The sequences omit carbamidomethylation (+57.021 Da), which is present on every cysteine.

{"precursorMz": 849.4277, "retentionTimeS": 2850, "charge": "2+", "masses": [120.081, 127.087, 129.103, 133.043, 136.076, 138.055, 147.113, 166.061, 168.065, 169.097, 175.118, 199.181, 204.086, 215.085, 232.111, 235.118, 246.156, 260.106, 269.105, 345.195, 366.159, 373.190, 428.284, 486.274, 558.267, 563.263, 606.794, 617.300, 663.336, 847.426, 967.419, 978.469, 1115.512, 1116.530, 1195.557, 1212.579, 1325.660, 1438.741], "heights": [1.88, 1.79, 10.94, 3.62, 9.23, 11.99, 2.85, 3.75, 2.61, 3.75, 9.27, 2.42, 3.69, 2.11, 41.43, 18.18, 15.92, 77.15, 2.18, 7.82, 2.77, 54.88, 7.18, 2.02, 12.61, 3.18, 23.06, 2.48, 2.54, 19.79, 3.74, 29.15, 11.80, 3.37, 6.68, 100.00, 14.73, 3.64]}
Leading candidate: CVILPHMGTNTVEAR, 0.99
Modifications: only the fixed ones
Elemental formula: C71H120N22O22S2
Calculated mass: 1696.8389 Da
Precursor mass error: +1.1 ppm
Backbone bonds with an ion: 8 of 14
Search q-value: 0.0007
Source protein: Glyoxylate reductase/hydroxypyruvate reductase (DPMN_168423, A0A9D4F1R7)
Location: 281-295
Neutral mass: 1696.841 Da
Residues the ladder does not order: C1-V2, G8-E13
Fragment annotation: 175.118 (y1) | 246.156 (y2) | 847.426 (y8) | 978.469 (y9) | 558.267 (y10++) | 1212.579 (y11) | 606.794 (y11++) | 1325.660 (y12) | 663.336 (y12++) | 1438.741 (y13) | 260.106 (b2) | 373.190 (b3) | 486.274 (b4) | 1195.557 (y11-NH3) | 133.043 (a1) | 232.111 (a2) | 345.195 (a3) | 235.118 (int(PH)) | 269.105 (int(HM)) | 366.159 (int(PHM))

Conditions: The sample originates from Dreissena polymorpha. Protein cleavage by trypsin. Data acquired on Q Exactive HF.